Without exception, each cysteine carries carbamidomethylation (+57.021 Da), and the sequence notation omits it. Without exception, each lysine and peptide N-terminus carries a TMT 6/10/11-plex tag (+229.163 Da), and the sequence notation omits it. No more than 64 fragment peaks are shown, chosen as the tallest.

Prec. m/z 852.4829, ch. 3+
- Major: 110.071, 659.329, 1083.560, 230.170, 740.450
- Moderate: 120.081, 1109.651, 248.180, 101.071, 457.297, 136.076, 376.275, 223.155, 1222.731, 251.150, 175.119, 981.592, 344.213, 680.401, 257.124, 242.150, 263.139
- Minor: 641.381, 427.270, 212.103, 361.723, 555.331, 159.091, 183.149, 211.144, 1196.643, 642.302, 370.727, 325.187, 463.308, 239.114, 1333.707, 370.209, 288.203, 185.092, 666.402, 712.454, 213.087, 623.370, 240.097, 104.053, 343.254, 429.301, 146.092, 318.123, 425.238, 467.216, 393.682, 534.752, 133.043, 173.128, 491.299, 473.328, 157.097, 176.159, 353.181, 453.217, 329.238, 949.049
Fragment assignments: [(110.071, "imm. H"), (659.329, "y5"), (1083.560, "y9"), (230.170, "cleaved tag"), (740.450, "b5"), (1109.651, "b8"), (101.071, "imm. Q"), (457.297, "b2"), (223.155, "int. IH-CO"), (1222.731, "b9"), (251.150, "int. IH"), (175.119, "y1"), (981.592, "b7"), (344.213, "b1"), (680.401, "b10²⁺"), (257.124, "int. QQ"), (242.150, "int. LQ"), (641.381, "b4"), (212.103, "int. PN"), (183.149, "int. LP-CO"), (211.144, "int. LP"), (1196.643, "y10"), (642.302, "y5-NH3"), (325.187, "int. PNI"), (1333.707, "y11"), (370.209, "int. LQQ"), (185.092, "int. PS"), (712.454, "a5"), (213.087, "int. DP"), (623.370, "b4-H2O"), (429.301, "a2"), (318.123, "y2-NH3"), (425.238, "int. PIVD"), (133.043, "imm. C(cam)"), (157.097, "int. PS-CO"), (949.049, "b15²⁺")]
Peptide: NLPSVLQQIHLPIVDPNICR - confident
PTMs: only the fixed ones; Formula: C111[13C]4H192N31[15N]O31S; Explained intensity: 74%; Cleavages seen: 11 of 19; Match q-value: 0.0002; Taxon: Oreochromis niloticus; Observed mass: 2554.427 Da; Stretches of unproven order: P3-S4, L6-Q7, P12-D15, P16-C19

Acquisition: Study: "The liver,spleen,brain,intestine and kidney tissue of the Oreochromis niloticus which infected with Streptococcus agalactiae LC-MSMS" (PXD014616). The sample derives from Oreochromis niloticus niloticus. Experimental condition: fraction: 10. The digestion used trypsin. Run on Q Exactive, fragmented with HCD.